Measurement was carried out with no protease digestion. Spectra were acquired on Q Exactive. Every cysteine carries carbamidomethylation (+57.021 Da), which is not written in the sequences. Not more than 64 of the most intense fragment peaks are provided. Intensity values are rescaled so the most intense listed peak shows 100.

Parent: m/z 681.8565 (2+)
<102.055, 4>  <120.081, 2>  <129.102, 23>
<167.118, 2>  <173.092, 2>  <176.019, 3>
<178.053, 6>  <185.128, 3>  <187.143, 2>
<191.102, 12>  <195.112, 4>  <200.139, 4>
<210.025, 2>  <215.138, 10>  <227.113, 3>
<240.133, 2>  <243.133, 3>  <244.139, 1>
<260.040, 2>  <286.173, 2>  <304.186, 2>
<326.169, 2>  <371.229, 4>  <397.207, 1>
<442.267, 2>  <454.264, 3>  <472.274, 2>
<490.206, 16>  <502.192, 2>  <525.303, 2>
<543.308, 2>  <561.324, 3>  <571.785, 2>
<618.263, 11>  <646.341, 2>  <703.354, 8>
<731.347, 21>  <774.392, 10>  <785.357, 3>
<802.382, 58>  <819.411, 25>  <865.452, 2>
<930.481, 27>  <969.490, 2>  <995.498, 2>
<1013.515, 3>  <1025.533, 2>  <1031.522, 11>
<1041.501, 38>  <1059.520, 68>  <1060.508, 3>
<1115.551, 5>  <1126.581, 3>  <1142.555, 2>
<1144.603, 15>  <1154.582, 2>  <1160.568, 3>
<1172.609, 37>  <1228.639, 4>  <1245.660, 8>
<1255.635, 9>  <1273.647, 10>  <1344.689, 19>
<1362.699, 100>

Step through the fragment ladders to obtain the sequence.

The precursor sits at m/z 681.8565 with charge 2+, so the neutral mass is 1361.698 Da.

The y ions, taken from the C-terminus, build up from water plus a proton (19.018):
y2 191.102: +172.084 = maybe A + T; order not shown
y3 304.186: +113.084 = L/I
y5 561.324: +257.138 = maybe E + K, or R + T; order not shown
Step from the final y ion to the whole peptide (MH+): 801.38 = a stretch of undetermined residues

The b ladder begins at 1.007 (a proton) and is read from the N-terminus:
b2 244.139: +243.132 = maybe D + K, or R + S; order not shown
b4 490.206: +246.067 = maybe D + M; order not shown
b5 618.263: +128.057 = Q
b6 731.347: +113.084 = L/I
b7 802.382: +71.035 = A
b8 930.481: +128.099 = K
b9 1059.520: +129.039 = E
b10 1172.609: +113.089 = L/I
b11 1273.647: +101.038 = T
Gap from the last b ion to MH+ - H2O: 71.05 = A

That gives (243.132 Da)(246.067 Da)QLAKELTA; these steps do not settle the rest. L is written for L/I.

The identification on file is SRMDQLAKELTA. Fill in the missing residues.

Gap 243.132 -> SR (243.133)
Gap 246.067 -> MD (246.067)
Whole peptide: calculated 1361.697 Da, measured 1361.698.

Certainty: confident
What each peak is: immonium E 102.055, y2-H2O 173.092, int(LA) 185.128, int(LT-CO) 187.143, y2 191.102, int(AK) 200.139, int(LT) 215.138, b2-NH3 227.113, int(EL) 243.133, b2 244.139, y3-H2O 286.173, y3 304.186, int(KEL) 371.229, int(LAKE) 442.267, int(KELT) 472.274, b4 490.206, y5-H2O 543.308, y5 561.324, b5 618.263, a6 703.354, b6 731.347, a7 774.392, b7-NH3 785.357, b7 802.382, b8 930.481, a9 1031.522, b9-H2O 1041.501, b9 1059.520, a10 1144.603, b10-H2O 1154.582, b10 1172.609, a11 1245.660, b11-H2O 1255.635, b11 1273.647, parent 1362.699